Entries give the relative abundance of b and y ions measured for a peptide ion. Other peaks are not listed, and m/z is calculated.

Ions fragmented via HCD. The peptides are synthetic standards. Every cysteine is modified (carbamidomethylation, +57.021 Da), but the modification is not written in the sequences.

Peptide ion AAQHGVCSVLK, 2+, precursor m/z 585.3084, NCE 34
143.081:17 = b_2
147.113:56 = y_1
260.197:53 = y_2
271.140:6 = b_3
359.265:6 = y_3
406.179:4 = b_8^2
408.199:20 = b_4
446.297:11 = y_4
450.242:73 = y_8^2
465.220:9 = b_5
549.790:16 = y_10^2
564.289:24 = b_6
606.328:22 = y_5
705.396:16 = y_6
724.320:15 = b_7
762.418:100 = y_7
811.352:35 = b_8
899.477:73 = y_8
910.420:26 = b_9
1023.504:14 = b_10

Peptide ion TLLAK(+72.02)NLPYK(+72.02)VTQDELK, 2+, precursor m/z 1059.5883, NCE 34
147.113:4 = y_1
215.139:43 = b_2
260.197:5 = y_2
328.223:27 = b_3
389.239:4 = y_3
399.260:10 = b_4
504.266:11 = y_4
599.376:5 = b_5
632.325:10 = y_5
646.840:3 = y_10^2
703.382:2 = y_11^2
713.419:5 = b_6
733.373:43 = y_6
826.503:9 = b_7
832.441:19 = y_7
1032.557:14 = y_8
1195.620:6 = y_9
1292.673:100 = y_10
1405.757:17 = y_11
1519.800:17 = y_12
1719.916:4 = y_13
1790.953:3 = y_14

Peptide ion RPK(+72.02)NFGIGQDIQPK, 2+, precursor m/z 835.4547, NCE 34
147.113:15 = y_1
244.166:80 = y_2
254.161:2 = b_2
372.224:4 = y_3
443.251:2 = b_7^2
454.277:3 = b_3
471.761:2 = b_8^2
485.308:8 = y_4
535.791:1 = b_9^2
568.320:4 = b_4
593.304:7 = b_10^2
600.335:1 = y_5
649.846:1 = b_11^2
715.389:5 = b_5
728.394:1 = y_6
772.410:14 = b_6
785.415:3 = y_7
885.494:30 = b_7
942.516:9 = b_8
955.521:1 = y_9
1070.574:8 = b_9
1185.601:100 = b_10
1298.685:24 = b_11
1426.744:55 = b_12
1513.801:1 = y_13

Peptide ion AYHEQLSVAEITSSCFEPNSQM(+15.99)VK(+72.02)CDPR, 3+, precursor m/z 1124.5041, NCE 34
175.119:10 = y_1
272.172:100 = y_2
372.167:17 = b_3
501.209:9 = b_4
629.268:8 = b_5
715.352:1 = b_13^2
742.352:5 = b_6
829.384:2 = b_7
838.883:1 = b_15^2
848.379:1 = y_13^2
928.452:1 = b_8
999.489:1 = b_9
1128.532:2 = b_10
1241.616:1 = b_11
1272.064:1 = y_21^2
1550.670:1 = b_26^2

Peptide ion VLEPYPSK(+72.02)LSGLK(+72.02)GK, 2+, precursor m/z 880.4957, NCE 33
147.113:13 = y_1
204.134:12 = y_2
213.160:39 = b_2
342.202:6 = b_3
404.250:15 = y_3
439.255:3 = b_4
517.334:3 = y_4
574.356:10 = y_5
579.840:69 = y_10^2
602.318:3 = b_5
661.372:33 = y_11^2
661.388:33 = y_6
709.898:17 = y_12^2
774.472:23 = y_7
974.588:11 = y_8
1061.620:16 = y_9
1158.673:100 = y_10
1321.736:8 = y_11
1418.789:40 = y_12
1547.832:3 = y_13

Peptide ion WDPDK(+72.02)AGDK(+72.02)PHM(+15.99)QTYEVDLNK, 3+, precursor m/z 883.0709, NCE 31
147.113:89 = y_1
261.156:89 = y_2
302.114:82 = b_2
374.240:59 = y_3
489.267:88 = y_4
514.193:37 = b_4
588.335:100 = y_5
696.315:41 = b_11^2
697.324:34 = y_11^2
717.378:20 = y_6
745.851:55 = y_12^2
785.346:22 = b_6
842.368:34 = b_7
845.909:8 = y_13^2
880.441:11 = y_7
903.422:33 = y_14^2
931.933:12 = y_15^2
957.395:7 = b_8
967.452:28 = y_16^2
1109.547:22 = y_9
1125.023:28 = y_18^2
1173.550:31 = y_19^2
1254.564:8 = b_10
1256.583:10 = y_10
1391.623:9 = b_11
1393.642:14 = y_11
1490.694:25 = y_12
1538.658:12 = b_12

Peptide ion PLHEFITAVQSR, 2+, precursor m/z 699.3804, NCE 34
175.119:34 = y_1
211.144:4 = b_2
262.151:3 = y_2
348.203:24 = b_3
390.210:5 = y_3
477.246:17 = b_4
489.278:8 = y_4
560.315:18 = y_5
594.312:53 = y_10^2
624.314:13 = b_5
650.854:5 = y_11^2
661.363:50 = y_6
737.398:5 = b_6
774.447:42 = y_7
909.483:3 = b_8
921.515:99 = y_8
1008.551:2 = b_9
1050.558:100 = y_9
1187.617:22 = y_10
1300.701:4 = y_11